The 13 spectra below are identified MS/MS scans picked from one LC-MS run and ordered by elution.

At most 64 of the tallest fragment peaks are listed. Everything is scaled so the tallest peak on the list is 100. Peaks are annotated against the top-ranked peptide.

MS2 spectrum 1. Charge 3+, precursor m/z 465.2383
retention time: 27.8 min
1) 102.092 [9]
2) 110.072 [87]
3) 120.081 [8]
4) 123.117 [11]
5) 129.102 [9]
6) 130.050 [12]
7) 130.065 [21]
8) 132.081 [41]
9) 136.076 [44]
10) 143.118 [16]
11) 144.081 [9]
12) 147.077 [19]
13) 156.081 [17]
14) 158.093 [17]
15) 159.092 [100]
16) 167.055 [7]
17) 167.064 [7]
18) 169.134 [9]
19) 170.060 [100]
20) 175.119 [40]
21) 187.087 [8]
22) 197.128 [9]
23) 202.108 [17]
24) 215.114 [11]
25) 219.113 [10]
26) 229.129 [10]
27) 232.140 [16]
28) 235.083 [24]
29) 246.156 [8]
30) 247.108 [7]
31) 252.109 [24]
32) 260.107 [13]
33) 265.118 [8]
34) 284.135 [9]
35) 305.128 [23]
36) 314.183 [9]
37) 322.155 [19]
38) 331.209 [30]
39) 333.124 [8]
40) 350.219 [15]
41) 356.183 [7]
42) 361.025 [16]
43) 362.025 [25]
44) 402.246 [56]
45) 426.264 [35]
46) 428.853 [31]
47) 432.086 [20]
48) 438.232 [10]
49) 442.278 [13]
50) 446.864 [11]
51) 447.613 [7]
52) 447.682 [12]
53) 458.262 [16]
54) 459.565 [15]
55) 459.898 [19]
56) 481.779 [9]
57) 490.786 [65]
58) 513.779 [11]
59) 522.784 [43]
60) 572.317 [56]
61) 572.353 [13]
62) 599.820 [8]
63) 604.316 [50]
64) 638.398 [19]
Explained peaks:
175.119,y1+
246.156,y2+
458.262,y8++
522.784,y9++
604.316,y10++
158.093,y1-NH3+
229.129,y2-NH3+
442.278,y4-CH4SO+
638.398,y6-CH4SO+
426.264,y8-CH4SO++
490.786,y9-CH4SO++
513.779,y9-H2O++
572.317,y10-CH4SO++
322.155,a2+
459.565,parent-NH3+++
136.076,Y immonium
159.092,W immonium
459.898,parent-NH3+++ iso1
Sequence: WYEGRPVM(+15.99)IAR (prob. 0.98)
Chemical formula: C63H96N18O16S
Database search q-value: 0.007
Protein: RecBCD enzyme subunit RecD (recD, P04993)
Precursor neutral mass: 1392.693 Da

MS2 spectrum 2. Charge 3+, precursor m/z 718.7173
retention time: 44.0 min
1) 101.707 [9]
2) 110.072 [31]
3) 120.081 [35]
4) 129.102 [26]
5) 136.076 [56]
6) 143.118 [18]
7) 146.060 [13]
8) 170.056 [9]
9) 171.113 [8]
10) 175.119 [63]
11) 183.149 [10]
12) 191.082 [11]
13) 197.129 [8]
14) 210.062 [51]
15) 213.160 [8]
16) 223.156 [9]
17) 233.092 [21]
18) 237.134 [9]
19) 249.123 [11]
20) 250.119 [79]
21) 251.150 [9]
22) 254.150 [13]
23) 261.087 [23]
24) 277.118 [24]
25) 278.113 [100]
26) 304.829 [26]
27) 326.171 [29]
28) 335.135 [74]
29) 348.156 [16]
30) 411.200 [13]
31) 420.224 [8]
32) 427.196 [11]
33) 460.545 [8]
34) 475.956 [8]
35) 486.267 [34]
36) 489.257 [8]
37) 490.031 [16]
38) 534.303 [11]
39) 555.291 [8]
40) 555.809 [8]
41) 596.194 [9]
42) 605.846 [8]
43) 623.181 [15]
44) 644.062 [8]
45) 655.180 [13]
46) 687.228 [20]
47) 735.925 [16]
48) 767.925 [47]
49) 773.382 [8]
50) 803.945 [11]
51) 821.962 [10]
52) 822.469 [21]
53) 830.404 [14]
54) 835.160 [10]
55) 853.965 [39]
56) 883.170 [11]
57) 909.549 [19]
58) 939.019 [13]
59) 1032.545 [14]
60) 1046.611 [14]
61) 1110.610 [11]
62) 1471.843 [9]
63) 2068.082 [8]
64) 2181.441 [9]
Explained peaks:
175.119,y1+
486.267,y4+
1110.610,y9+
555.809,y9++
767.925,y13++
853.965,y15++
939.019,y17++
278.113,b2+
335.135,b3+
909.549,y8-CH4SO+
1046.611,y9-CH4SO+
735.925,y13-CH4SO++
821.962,y15-CH4SO++
261.087,b2-NH3+
250.119,a2+
143.118,internal-GI-CO
171.113,internal-GI
197.129,internal-PV
223.156,internal-HL-CO
237.134,internal-VH
251.150,internal-HL
326.171,internal-PID
110.072,H immonium
136.076,Y immonium
Sequence: NYGITAPIDVHLM(+15.99)VKPVDR (prob. 0.90)
Chemical formula: C96H156N26O28S
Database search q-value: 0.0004
Protein: Ribulose-phosphate 3-epimerase (rpe, P0AG09)
Precursor neutral mass: 2153.130 Da

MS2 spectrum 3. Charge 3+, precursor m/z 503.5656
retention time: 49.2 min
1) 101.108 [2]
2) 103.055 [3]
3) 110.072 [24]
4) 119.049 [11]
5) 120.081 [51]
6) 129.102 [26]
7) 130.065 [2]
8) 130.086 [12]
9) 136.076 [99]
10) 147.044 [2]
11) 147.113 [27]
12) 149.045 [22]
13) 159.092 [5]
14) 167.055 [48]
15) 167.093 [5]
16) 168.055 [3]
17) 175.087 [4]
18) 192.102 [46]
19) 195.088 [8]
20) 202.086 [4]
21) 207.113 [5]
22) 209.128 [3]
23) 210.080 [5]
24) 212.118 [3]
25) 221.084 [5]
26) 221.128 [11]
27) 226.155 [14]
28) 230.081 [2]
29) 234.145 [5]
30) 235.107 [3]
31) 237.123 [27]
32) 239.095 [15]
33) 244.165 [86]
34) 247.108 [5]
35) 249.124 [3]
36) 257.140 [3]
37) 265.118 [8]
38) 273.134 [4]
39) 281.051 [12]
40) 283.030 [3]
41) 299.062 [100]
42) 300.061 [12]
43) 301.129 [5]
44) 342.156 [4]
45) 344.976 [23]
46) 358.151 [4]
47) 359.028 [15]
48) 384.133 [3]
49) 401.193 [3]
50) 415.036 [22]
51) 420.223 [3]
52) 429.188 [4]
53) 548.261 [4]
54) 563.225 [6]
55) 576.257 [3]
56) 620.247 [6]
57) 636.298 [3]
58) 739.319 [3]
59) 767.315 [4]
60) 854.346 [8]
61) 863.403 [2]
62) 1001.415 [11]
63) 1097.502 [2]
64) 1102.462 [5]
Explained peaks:
147.113,y1+
244.165,y2+
863.403,y7+
1097.502,y9+
265.118,b2+
129.102,y1-H2O+
130.086,y1-NH3+
226.155,y2-H2O+
247.108,b2-H2O+
237.123,a2+
342.156,internal-FGH
358.151,internal-GHY
429.188,internal-SFGH
563.225,internal-HYFD
101.108,K immonium
110.072,H immonium
120.081,F immonium
136.076,Y immonium
Sequence: YTFSFGHYFDPK (prob. 0.90)
Chemical formula: C75H93N15O19
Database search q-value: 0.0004
Protein: Pirin-like protein YhaK (yhaK, P58115)
Precursor neutral mass: 1507.675 Da

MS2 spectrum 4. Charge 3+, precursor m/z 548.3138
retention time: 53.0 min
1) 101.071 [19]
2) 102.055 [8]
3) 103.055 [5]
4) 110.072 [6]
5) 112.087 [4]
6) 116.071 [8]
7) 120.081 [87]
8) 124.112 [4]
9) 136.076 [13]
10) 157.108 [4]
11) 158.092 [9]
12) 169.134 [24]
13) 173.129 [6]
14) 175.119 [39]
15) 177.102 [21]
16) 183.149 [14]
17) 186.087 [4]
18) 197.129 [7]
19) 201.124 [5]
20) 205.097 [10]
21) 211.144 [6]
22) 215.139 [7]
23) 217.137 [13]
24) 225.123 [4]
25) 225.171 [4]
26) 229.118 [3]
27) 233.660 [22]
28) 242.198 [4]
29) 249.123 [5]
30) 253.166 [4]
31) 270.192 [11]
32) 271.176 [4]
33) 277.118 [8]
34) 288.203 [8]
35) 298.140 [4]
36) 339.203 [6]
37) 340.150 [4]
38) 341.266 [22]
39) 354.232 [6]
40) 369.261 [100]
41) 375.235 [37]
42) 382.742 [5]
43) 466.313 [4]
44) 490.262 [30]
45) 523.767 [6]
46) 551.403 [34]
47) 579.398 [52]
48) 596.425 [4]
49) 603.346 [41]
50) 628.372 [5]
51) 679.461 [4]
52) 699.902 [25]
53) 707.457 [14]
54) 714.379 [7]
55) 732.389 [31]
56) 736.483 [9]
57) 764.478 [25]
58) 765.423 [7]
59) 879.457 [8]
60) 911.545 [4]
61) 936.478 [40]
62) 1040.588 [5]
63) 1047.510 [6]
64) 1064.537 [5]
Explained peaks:
175.119,y1+
288.203,y2+
375.235,y3+
490.262,y4+
603.346,y5+
732.389,y6+
879.457,y7+
936.478,y8+
1064.537,y9+
270.192,b2+
369.261,b3+
466.313,b4+
233.660,b4++
579.398,b5+
707.457,b6+
354.232,b6++
764.478,b7+
382.742,b7++
911.545,b8+
1040.588,b9+
157.108,y1-H2O+
158.092,y1-NH3+
271.176,y2-NH3+
714.379,y6-H2O+
1047.510,y9-NH3+
523.767,y9-H2O++
253.166,b2-NH3+
242.198,a2+
341.266,a3+
551.403,a5+
679.461,a6+
736.483,a7+
169.134,internal-VP-CO
173.129,internal-SL-CO
177.102,internal-GF-CO
183.149,internal-PL-CO
186.087,internal-QG
197.129,internal-VP
201.124,internal-SL
205.097,internal-GF
211.144,internal-PL
229.118,internal-LD
249.123,internal-FE-CO
277.118,internal-FE
339.203,internal-PLQ
101.071,Q immonium
102.055,E immonium
112.087,R-NH3 immonium
120.081,F immonium
Sequence: RLVPLQGFELDSLR (prob. 0.99)
Chemical formula: C74H123N21O21
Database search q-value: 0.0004
Protein: Mlc titration factor A (mtfA, Q8X8V8)
Precursor neutral mass: 1641.920 Da

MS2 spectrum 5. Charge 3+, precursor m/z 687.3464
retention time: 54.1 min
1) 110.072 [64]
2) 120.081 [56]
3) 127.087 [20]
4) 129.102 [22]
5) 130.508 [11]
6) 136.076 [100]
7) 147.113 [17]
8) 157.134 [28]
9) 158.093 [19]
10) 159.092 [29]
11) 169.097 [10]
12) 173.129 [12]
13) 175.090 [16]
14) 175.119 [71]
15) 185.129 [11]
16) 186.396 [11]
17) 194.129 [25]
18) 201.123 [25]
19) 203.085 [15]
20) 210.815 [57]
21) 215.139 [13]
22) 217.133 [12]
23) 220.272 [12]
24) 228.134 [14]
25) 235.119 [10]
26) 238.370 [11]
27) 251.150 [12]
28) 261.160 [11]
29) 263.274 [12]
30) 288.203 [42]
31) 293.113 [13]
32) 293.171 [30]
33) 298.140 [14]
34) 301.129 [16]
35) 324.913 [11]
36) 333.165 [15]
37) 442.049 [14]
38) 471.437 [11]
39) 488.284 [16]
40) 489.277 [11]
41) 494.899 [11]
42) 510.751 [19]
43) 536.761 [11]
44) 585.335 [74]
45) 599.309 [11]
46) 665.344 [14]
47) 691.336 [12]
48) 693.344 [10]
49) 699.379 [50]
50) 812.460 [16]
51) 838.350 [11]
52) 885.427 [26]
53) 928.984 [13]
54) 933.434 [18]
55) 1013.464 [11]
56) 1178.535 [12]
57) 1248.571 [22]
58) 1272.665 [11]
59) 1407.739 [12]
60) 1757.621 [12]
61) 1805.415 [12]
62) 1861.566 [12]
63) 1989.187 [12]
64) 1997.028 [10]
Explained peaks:
175.119,y1+
288.203,y2+
488.284,y4+
585.335,y5+
293.171,y5++
699.379,y6+
812.460,y7+
885.427,b8+
1248.571,b11+
158.093,y1-NH3+
298.140,internal-PAE
110.072,H immonium
136.076,Y immonium
Sequence: M(+15.99)GPGLHYLYEAINPAELR (prob. 0.90)
Chemical formula: C93H142N24O27S
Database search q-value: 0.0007
Protein: HTH-type transcriptional regulator McbR (mcbR, P76114)
Precursor neutral mass: 2059.017 Da

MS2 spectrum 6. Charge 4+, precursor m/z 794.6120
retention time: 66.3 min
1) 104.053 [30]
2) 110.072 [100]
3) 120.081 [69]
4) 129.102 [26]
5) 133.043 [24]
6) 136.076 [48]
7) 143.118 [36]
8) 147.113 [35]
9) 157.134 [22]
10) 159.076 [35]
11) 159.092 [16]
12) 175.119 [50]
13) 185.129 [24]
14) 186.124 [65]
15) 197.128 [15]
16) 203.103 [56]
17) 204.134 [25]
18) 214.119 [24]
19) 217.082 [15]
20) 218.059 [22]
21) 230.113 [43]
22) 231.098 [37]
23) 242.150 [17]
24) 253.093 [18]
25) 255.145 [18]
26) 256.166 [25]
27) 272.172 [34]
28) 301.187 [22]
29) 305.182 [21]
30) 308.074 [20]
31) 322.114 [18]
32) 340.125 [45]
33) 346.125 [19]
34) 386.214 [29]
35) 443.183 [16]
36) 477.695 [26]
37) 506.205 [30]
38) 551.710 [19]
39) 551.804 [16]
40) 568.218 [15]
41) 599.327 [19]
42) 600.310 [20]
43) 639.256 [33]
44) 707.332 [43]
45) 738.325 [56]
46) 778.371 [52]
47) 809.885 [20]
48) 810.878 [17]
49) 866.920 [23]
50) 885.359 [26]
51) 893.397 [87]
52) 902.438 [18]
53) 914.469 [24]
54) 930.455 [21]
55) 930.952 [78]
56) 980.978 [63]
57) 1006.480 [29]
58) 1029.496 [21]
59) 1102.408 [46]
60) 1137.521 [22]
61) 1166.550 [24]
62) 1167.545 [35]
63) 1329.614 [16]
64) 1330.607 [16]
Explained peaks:
175.119,y1+
272.172,y2+
386.214,y3+
599.327,y5+
914.469,y8+
1029.496,y9+
1166.550,y10+
1329.614,y11+
809.885,y14++
930.455,y17++
980.978,y18++
340.125,b3+
568.218,b5+
639.256,b6+
738.325,b7+
885.359,b8+
443.183,b8++
1102.408,b10+
551.710,b10++
255.145,y2-NH3+
322.114,b3-H2O+
157.134,internal-AL-CO
159.076,internal-TG
185.129,internal-AL
186.124,internal-VN-CO
214.119,internal-VN
218.059,internal-C(+57.02)G
230.113,internal-TGA
242.150,internal-GAL
253.093,internal-HD
256.166,internal-ALA
308.074,internal-M(+15.99)C(+57.02)
104.053,M immonium
110.072,H immonium
120.081,F immonium
133.043,C(cam) immonium
136.076,Y immonium
1330.607,y11+ iso1
Sequence: DSHPMAVM(+15.99)C(+57.02)GITGALAAFYHDSLDVNNPR (prob. 0.99)
Chemical formula: C135H207N39O44S3
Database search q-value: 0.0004
Protein: Citrate synthase (gltA, P0ABH7)
Precursor neutral mass: 3174.419 Da

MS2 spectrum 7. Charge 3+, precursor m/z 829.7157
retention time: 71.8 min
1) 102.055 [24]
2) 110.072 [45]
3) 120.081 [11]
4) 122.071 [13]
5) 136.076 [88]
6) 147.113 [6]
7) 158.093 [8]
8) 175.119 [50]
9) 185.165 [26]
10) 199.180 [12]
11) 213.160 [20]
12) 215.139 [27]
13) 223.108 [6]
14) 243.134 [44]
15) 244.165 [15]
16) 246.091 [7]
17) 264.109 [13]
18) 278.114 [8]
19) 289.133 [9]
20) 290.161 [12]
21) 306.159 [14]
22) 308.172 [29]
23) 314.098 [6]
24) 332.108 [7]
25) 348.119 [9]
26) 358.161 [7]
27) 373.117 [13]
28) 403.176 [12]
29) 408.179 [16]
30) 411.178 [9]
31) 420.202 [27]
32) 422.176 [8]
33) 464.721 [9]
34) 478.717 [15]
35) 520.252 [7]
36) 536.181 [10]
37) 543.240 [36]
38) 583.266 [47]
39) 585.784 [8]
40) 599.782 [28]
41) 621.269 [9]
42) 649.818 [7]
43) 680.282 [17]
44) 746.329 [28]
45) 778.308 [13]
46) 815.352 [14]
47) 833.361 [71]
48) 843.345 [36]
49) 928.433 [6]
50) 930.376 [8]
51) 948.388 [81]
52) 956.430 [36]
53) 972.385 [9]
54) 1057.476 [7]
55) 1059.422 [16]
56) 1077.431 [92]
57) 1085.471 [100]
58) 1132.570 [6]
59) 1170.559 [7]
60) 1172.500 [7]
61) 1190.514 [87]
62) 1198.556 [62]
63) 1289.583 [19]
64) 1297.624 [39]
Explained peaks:
175.119,y1+
306.159,y2+
420.202,y3+
583.266,y4+
746.329,y5+
833.361,y6+
948.388,y7+
1077.431,y8+
1190.514,y9+
1289.583,y10+
308.172,b3+
520.252,b5+
680.282,b6+
843.345,b7+
422.176,b7++
956.430,b8+
478.717,b8++
1085.471,b9+
543.240,b9++
1198.556,b10+
599.782,b10++
1297.624,b11+
158.093,y1-NH3+
289.133,y2-NH3+
403.176,y3-NH3+
815.352,y6-H2O+
408.179,y6-H2O++
930.376,y7-H2O+
1059.422,y8-H2O+
1172.500,y9-H2O+
290.161,b3-H2O+
928.433,a8+
1057.476,a9+
1170.559,a10+
185.165,internal-LV-CO
213.160,internal-LV
215.139,internal-IE-CO
243.134,internal-IE
246.091,internal-NM
278.114,internal-YN
314.098,internal-EDS-H2O
332.108,internal-EDS
358.161,internal-IED
373.117,internal-PDC(+57.02)
536.181,internal-PDC(+57.02)Y
778.308,internal-PDC(+57.02)YIE
102.055,E immonium
110.072,H immonium
136.076,Y immonium
Sequence: GLHPDC(+57.02)YIELVIEDSYYNMR (prob. 0.99)
Chemical formula: C110H163N27O35S2
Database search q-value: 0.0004
Protein: Peptidase T (pepT, P65804)
Precursor neutral mass: 2486.125 Da

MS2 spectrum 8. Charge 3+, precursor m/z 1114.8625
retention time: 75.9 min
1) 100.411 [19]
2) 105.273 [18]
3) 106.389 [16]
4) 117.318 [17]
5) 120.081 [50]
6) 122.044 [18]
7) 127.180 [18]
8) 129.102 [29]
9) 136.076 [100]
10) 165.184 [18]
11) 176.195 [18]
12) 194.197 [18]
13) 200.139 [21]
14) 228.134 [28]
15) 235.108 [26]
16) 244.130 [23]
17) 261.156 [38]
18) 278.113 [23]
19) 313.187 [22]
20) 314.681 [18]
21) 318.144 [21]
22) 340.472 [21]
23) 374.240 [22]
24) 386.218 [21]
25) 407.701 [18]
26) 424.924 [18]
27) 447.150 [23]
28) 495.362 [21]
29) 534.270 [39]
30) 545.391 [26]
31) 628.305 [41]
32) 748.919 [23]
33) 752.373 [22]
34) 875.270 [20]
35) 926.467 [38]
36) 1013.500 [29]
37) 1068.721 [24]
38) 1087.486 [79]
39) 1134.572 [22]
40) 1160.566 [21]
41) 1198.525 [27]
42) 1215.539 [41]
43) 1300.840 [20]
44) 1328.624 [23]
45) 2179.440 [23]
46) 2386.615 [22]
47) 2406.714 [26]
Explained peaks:
261.156,y2+
374.240,y3+
534.270,y4+
752.373,y6+
1087.486,y9+
1215.539,y10+
1328.624,y11+
228.134,b2+
628.305,b5+
926.467,b8+
1013.500,b9+
1160.566,b10+
129.102,y1-H2O+
244.130,y2-NH3+
1198.525,y10-NH3+
200.139,a2+
235.108,internal-SF
278.113,internal-YN
120.081,F immonium
136.076,Y immonium
Sequence: LNREDQGISFTEFSYNLLQGYDFAC(+57.02)LNK (prob. 0.90)
Chemical formula: C149H220N38O48S
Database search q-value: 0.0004
Protein: Tyrosine--tRNA ligase (tyrS, P0AGK0)
Precursor neutral mass: 3341.566 Da

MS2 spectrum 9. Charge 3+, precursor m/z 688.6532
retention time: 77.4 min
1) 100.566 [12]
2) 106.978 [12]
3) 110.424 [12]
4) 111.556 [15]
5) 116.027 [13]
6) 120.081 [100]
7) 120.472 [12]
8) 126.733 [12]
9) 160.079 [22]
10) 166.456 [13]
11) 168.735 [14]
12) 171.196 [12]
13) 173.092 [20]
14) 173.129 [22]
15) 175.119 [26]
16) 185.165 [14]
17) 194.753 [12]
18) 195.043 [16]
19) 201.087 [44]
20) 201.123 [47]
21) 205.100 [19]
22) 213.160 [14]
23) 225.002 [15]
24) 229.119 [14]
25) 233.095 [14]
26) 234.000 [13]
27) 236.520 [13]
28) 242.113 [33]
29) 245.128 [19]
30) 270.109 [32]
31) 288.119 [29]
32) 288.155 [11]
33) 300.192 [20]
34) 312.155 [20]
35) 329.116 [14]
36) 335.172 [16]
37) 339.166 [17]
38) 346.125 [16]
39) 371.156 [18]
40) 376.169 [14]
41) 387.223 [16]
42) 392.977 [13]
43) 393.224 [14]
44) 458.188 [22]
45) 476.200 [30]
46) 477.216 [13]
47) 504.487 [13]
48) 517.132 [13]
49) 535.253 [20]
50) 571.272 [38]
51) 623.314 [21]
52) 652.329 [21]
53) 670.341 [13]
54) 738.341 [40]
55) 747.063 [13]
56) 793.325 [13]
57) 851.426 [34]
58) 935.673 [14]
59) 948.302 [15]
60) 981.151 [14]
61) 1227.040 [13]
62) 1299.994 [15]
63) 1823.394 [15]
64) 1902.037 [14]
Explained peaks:
175.119,y1+
393.224,y3+
623.314,y5+
738.341,y6+
851.426,y7+
233.095,b2+
477.216,b4+
205.100,a2+
346.125,internal-TED
376.169,internal-PFM
120.081,F immonium
Sequence: MTPFMTEDFLLDTEFAR (prob. 0.90)
Chemical formula: C93H138N20O29S2
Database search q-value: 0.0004
Protein: Uronate isomerase (uxaC, Q8XAI7)
Precursor neutral mass: 2062.938 Da

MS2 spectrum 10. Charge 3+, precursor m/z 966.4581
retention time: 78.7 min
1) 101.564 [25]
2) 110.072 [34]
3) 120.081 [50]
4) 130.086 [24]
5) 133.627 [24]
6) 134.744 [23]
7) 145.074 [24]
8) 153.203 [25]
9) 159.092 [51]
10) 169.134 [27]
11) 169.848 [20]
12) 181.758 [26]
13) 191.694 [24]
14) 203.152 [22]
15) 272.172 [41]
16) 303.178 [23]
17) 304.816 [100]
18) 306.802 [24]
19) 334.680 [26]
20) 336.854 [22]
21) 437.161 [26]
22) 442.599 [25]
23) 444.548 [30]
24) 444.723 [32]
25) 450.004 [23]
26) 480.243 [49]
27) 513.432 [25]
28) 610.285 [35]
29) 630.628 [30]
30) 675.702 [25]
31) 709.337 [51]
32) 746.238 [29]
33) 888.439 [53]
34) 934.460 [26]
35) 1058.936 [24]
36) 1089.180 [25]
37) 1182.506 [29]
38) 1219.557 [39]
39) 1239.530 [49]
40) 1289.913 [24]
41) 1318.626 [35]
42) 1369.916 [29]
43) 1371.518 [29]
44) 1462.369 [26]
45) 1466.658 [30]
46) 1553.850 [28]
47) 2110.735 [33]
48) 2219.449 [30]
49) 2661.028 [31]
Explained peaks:
272.172,y2+
1182.506,y9+
1239.530,y10+
1466.658,y13+
888.439,b8+
444.723,b8++
480.243,b9++
1219.557,b11+
610.285,b11++
1318.626,b12+
120.081,F immonium
Sequence: RGMPFVAEAMEVLGGIGYC(+57.02)EESELPR (prob. 0.90)
Chemical formula: C125H197N33O40S3
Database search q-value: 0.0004
Protein: Putative acyl-CoA dehydrogenase AidB (aidB, P33224)
Precursor neutral mass: 2896.352 Da

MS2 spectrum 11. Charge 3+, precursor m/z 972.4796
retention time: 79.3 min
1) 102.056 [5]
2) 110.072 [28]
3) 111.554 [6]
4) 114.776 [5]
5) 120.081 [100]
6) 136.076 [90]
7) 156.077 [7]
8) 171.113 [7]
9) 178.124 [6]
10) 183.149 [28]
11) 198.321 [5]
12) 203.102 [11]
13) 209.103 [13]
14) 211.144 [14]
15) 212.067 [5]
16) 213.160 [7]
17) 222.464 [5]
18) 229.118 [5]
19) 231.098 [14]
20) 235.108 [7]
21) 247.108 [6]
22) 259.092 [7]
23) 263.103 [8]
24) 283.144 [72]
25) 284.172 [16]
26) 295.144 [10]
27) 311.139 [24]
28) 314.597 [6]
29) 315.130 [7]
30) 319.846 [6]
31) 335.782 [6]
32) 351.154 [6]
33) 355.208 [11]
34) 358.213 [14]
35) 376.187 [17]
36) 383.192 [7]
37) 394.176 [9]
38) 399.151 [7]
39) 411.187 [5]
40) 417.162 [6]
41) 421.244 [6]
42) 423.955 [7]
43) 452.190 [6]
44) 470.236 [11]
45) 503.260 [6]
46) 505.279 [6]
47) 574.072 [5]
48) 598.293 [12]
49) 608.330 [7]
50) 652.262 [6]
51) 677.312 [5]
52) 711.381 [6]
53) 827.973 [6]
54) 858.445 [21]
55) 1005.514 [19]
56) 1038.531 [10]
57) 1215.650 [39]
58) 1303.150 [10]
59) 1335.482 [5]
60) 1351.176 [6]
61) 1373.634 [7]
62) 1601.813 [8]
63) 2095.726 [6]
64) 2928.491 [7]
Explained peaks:
284.172,y2+
355.208,y3+
470.236,y4+
598.293,y5+
711.381,y6+
858.445,y7+
1005.514,y8+
503.260,y8++
1215.650,y10+
608.330,y10++
1601.813,y14+
1038.531,y18++
1303.150,y23++
311.139,b2+
394.176,b3-H2O+
652.262,b5-H2O+
283.144,a2+
171.113,internal-GI
183.149,internal-PI-CO
203.102,internal-TE-CO
209.103,internal-AH
211.144,internal-PI
213.160,internal-LV
229.118,internal-DL
231.098,internal-TE
235.108,internal-FD-CO
259.092,internal-EE
263.103,internal-FD
295.144,internal-FF
315.130,internal-QDA
358.213,internal-PIF
376.187,internal-IFD
417.162,internal-TEEG
452.190,internal-QDAH
505.279,internal-PIFF
102.056,E immonium
110.072,H immonium
120.081,F immonium
136.076,Y immonium
Sequence: FYTEEGIFDLVGNNTPIFFIQDAHK (prob. 0.90)
Chemical formula: C137H195N31O40
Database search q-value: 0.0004
Protein: Catalase HPII (katE, P21179)
Precursor neutral mass: 2914.417 Da

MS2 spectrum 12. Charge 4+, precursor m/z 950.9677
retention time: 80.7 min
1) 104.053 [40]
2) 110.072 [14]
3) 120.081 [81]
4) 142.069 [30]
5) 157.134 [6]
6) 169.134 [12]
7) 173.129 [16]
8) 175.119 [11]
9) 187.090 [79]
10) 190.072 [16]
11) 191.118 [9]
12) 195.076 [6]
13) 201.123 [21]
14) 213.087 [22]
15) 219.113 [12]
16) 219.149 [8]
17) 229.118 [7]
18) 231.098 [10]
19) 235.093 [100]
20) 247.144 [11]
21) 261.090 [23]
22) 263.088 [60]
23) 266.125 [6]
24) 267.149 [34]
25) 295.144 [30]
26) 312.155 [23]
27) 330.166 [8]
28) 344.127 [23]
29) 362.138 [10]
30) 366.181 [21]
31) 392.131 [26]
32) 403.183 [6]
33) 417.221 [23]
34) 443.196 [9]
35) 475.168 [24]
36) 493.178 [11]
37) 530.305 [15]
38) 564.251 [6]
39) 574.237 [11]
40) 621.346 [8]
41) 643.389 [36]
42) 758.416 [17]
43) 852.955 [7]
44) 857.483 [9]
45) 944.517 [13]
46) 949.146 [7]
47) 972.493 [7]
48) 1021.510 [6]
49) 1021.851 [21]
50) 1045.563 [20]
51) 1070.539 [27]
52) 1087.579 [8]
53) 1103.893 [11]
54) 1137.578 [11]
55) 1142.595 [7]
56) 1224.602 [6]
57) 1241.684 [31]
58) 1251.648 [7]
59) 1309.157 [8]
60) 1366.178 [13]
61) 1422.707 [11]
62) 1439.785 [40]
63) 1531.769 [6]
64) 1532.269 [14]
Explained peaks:
175.119,y1+
417.221,y4+
530.305,y5+
643.389,y6+
758.416,y7+
857.483,y8+
944.517,y9+
1045.563,y10+
1241.684,y12+
621.346,y12++
1439.785,y14+
852.955,y16++
1366.178,y25++
1422.707,y26++
972.493,y27+++
1531.769,y28++
1021.510,y28+++
1070.539,y29+++
263.088,b2+
392.131,b3+
493.178,b4+
1142.595,y21-NH3++
475.168,b4-H2O+
574.237,b5-H2O+
235.093,a2+
173.129,internal-TV-CO
191.118,internal-FA-CO
201.123,internal-TV
213.087,internal-ET-H2O
219.113,internal-FA
219.149,internal-VF-CO
229.118,internal-LD
231.098,internal-ET
247.144,internal-VF
261.090,internal-ME
266.125,internal-HQ
267.149,internal-FF-CO
295.144,internal-FF
312.155,internal-ETV-H2O
330.166,internal-ETV
344.127,internal-MET-H2O
362.138,internal-MET
366.181,internal-FFA
403.183,internal-HHQ
104.053,M immonium
110.072,H immonium
120.081,F immonium
1021.851,y28+++ iso1
1532.269,y28++ iso1
Sequence: MMETVFFALDDAEQLFAHHQPTPVTSVDLLGQGR (prob. 0.99)
Chemical formula: C169H258N44O52S2
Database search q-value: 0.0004
Protein: Phosphoribosylformylglycinamidine synthase (purL, Q8XA46)
Precursor neutral mass: 3799.842 Da

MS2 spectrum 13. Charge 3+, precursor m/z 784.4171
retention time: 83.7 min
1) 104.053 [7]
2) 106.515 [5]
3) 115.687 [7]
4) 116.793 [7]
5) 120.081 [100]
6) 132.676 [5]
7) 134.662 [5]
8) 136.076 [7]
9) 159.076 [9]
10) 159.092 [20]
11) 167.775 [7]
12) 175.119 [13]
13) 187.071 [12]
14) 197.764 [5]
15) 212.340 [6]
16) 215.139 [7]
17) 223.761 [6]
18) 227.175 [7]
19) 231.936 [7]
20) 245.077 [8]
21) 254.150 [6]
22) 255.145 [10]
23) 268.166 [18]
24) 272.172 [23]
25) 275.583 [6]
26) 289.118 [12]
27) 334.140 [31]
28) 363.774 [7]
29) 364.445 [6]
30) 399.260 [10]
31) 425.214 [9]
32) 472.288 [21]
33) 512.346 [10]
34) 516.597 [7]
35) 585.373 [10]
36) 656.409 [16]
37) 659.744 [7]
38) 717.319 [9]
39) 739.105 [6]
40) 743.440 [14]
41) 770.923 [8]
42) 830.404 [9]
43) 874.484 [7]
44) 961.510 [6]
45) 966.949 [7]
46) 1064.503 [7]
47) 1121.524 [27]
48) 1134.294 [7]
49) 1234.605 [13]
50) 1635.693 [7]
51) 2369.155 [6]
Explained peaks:
175.119,y1+
272.172,y2+
472.288,y4+
585.373,y5+
656.409,y6+
743.440,y7+
874.484,y8+
961.510,y9+
399.260,b4+
512.346,b5+
255.145,y2-NH3+
268.166,b3-H2O+
159.076,internal-SA
215.139,internal-TL
227.175,internal-LL
245.077,internal-DE
104.053,M immonium
120.081,F immonium
Sequence: ATLLLLGM(+15.99)GLDEFSMSAISIPR (prob. 0.90)
Chemical formula: C104H175N25O32S2
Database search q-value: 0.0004
Protein: Phosphoenolpyruvate-protein phosphotransferase (ptsI, P08839)
Precursor neutral mass: 2350.229 Da

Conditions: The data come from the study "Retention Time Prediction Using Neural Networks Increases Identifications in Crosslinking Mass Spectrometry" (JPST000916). Organism(s): Escherichia coli. The study develops a neural network (xiRT) to predict chromatographic retention times of crosslinked peptides and uses them to rescore crosslink identifications. Data come from a DSS-crosslinked E. coli lysate separated by SEC, SCX, hSAX and reversed-phase chromatography, and from a crosslinked Fanconi anaemia monoubiquitin ligase complex separated by SCX and reversed phase. Conditions of this sample: strain: K-12 BW25113; material: cell lysate (soluble high molecular weight proteome); treatment: crosslinked with disuccinimidyl suberate; extract: SEC fractions pooled, SCX and hSAX fractionation; fraction: SCX 18, hSAX 10. The protein sample was treated with trypsin for digestion. Mass spectrometer: Q Exactive.